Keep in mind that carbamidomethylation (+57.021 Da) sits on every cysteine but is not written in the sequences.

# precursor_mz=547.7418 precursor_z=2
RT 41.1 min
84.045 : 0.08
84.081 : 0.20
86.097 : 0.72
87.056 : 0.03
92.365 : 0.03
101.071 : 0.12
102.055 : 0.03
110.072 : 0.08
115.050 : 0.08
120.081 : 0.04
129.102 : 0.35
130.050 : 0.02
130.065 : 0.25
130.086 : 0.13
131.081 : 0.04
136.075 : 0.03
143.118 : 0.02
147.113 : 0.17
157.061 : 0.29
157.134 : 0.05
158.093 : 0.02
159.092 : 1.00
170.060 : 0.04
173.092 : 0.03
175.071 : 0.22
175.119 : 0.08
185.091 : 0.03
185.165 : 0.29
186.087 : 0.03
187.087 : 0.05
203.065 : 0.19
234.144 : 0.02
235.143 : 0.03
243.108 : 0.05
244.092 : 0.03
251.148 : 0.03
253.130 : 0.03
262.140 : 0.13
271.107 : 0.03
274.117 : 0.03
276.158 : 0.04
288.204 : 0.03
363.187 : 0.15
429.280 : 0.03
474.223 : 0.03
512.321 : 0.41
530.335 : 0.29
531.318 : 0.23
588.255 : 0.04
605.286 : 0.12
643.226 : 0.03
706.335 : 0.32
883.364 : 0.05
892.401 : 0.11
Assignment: SDWTNQTDK, probability 99%
PTMs: none | Elemental formula: C45H67N13O19 | Theoretical neutral mass: 1093.4676 Da | Bond coverage: 6 of 8 | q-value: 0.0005
Fragment annotation:
84.045 : 0.08 = Imm-Q-NH3
84.081 : 0.20 = Imm-K-NH3
86.097 : 0.72 = ?
87.056 : 0.03 = Imm-N
92.365 : 0.03 = ?
101.071 : 0.12 = Imm-Q
102.055 : 0.03 = ?
110.072 : 0.08 = ?
115.050 : 0.08 = ?
120.081 : 0.04 = ?
129.102 : 0.35 = y1-H2O
130.050 : 0.02 = ?
130.065 : 0.25 = ?
130.086 : 0.13 = y1-NH3
131.081 : 0.04 = ?
136.075 : 0.03 = ?
143.118 : 0.02 = ?
147.113 : 0.17 = y1
157.061 : 0.29 = ?
157.134 : 0.05 = ?
158.093 : 0.02 = ?
159.092 : 1.00 = Imm-W
170.060 : 0.04 = ?
173.092 : 0.03 = ?
175.071 : 0.22 = a2
175.119 : 0.08 = ?
185.091 : 0.03 = ?
185.165 : 0.29 = ?
186.087 : 0.03 = ?
187.087 : 0.05 = ?
203.065 : 0.19 = b2
234.144 : 0.02 = ?
235.143 : 0.03 = ?
243.108 : 0.05 = ?
244.092 : 0.03 = ?
251.148 : 0.03 = ?
253.130 : 0.03 = ?
262.140 : 0.13 = y2
271.107 : 0.03 = ?
274.117 : 0.03 = ?
276.158 : 0.04 = ?
288.204 : 0.03 = ?
363.187 : 0.15 = y3
429.280 : 0.03 = ?
474.223 : 0.03 = y4-NH3
512.321 : 0.41 = ?
530.335 : 0.29 = ?
531.318 : 0.23 = ?
588.255 : 0.04 = y5-NH3
605.286 : 0.12 = y5
643.226 : 0.03 = ?
706.335 : 0.32 = y6
883.364 : 0.05 = ?
892.401 : 0.11 = ?

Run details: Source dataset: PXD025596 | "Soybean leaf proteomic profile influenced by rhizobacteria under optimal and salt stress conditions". The sample is from Glycine max. Sample details: material: leaf; setting: growth chamber, vermiculite; time: 28 days after planting. Digested with trypsin. The measurements were made on Q Exactive HF.